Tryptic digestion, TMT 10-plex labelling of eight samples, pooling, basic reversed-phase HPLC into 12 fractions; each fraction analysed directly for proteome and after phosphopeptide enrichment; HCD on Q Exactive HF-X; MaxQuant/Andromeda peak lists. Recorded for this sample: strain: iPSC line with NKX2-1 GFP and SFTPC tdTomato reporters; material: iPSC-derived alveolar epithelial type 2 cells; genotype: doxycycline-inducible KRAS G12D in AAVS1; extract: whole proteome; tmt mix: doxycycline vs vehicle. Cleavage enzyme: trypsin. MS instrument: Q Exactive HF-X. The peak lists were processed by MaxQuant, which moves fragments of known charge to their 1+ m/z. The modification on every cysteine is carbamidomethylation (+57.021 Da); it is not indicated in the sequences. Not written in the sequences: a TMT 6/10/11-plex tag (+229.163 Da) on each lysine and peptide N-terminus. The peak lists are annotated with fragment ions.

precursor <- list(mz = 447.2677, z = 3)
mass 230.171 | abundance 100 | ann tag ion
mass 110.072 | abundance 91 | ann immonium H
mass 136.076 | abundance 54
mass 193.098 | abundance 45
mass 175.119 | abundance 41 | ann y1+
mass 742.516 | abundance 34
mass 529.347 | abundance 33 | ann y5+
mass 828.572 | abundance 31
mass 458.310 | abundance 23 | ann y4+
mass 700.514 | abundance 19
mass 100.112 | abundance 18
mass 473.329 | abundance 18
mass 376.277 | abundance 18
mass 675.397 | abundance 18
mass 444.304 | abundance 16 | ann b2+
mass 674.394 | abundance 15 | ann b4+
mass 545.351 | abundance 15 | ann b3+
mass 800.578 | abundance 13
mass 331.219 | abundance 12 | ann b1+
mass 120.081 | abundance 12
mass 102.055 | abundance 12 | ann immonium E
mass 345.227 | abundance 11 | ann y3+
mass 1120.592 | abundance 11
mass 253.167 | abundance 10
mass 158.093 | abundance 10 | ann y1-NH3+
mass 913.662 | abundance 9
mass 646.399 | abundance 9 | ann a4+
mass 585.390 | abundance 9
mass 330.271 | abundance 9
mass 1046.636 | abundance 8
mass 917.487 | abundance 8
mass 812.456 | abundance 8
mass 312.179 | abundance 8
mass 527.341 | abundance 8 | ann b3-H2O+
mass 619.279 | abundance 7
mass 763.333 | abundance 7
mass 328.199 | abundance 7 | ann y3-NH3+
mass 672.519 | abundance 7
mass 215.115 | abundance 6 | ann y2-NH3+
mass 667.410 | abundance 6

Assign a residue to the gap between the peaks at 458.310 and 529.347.
The gap is 71.037, which matches alanine (A), residue mass 71.037.

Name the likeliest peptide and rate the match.
TLTEHALLGR
Conf.: almost certain
Alternative assignments: none

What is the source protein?
Zinc finger protein 324A (ZNF324, O75467), residues 178 to 187.

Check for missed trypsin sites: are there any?
It has none.

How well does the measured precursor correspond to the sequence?
Theory gives m/z 447.2680; the error is then -0.7 ppm.

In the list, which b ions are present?
b1, b2, b3 and b4.